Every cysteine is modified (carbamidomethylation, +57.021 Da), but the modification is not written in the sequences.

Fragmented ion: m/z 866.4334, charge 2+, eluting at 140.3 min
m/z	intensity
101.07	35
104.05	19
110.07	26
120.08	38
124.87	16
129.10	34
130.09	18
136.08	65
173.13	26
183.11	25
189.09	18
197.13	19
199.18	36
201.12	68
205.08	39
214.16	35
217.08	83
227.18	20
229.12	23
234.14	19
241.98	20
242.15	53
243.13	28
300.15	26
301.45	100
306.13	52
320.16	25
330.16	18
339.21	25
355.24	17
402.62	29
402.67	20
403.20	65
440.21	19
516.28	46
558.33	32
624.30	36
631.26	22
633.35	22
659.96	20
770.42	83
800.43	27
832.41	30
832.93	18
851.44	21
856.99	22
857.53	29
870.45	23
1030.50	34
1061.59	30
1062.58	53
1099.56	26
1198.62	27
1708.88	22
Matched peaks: 205.08 y2 | 306.13 y3 | 229.12 b2 | 300.15 b3 | 870.45 b8 | 1198.62 b11 | 201.12 a2 | 101.07 imm(Q)
What it could be:
* EVALESQLQSLEVTDA (90%)
Mass error: -3.0 ppm
Share of listed intensity explained: 16%
Bond coverage: 6 of 15
Observed mass: 1730.852 Da

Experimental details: The origin of the sample is Sus scrofa domesticus. Proteins were proteolysed with trypsin. Instrument: Q Exactive HF; fragmentation: HCD.